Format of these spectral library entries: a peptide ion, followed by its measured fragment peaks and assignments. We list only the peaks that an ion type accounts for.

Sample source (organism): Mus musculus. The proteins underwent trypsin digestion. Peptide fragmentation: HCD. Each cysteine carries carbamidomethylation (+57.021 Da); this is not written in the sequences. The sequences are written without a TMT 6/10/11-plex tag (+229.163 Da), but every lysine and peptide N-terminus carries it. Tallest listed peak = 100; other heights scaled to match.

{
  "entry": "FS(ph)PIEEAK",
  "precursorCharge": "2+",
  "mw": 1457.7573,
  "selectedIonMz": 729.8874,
  "ms2": {"120.08": [2, "Imm-F"], "230.17": [72, "tag ion"], "349.24": [16, "a1"], "376.28": [16, "y1"], "377.24": [25, "b1"], "446.26": [79, "b2-H3PO4"], "447.31": [22, "y2"], "516.24": [3, "a2"], "543.31": [3, "b3-H3PO4"], "544.24": [5, "b2"], "558.34": [3, "y3-H2O"], "576.36": [14, "y3"], "656.40": [3, "b4-H3PO4"], "680.90": [100, "prec-H3PO4++"], "687.39": [4, "y4-H2O"], "705.40": [14, "y4"], "785.44": [5, "b5-H3PO4"], "818.48": [4, "y5"], "897.52": [3, "y6-H2O"], "914.48": [6, "b6-H3PO4"], "915.54": [45, "y6"], "984.56": [9, "y7-H3PO4"], "985.52": [4, "b7-H3PO4"]}
}
Posterior probability: 99%

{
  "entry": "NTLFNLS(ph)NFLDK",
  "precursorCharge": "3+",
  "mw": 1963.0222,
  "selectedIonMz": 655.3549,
  "ms2": {"120.08": [93, "Imm-F"], "200.14": [2, "internal-NL-CO"], "228.13": [4, "internal-NL"], "230.17": [53, "tag ion"], "234.12": [2, "internal-FN-CO"], "262.12": [10, "internal-FN"], "344.21": [11, "b1"], "376.28": [73, "y1"], "417.27": [6, "a2"], "445.26": [42, "b2"], "473.29": [2, "y2-H2O"], "491.30": [100, "y2"], "530.35": [12, "a3"], "540.34": [6, "b3-H2O"], "558.35": [70, "b3"], "604.39": [62, "y3"], "677.42": [9, "a4"], "705.42": [54, "b4"], "751.46": [15, "y4"], "791.46": [8, "a5"], "819.46": [45, "b5"], "934.52": [4, "y6-H3PO4"], "1001.56": [7, "b7-H3PO4"], "1115.60": [5, "b8-H3PO4"]}
}
Posterior probability: 99%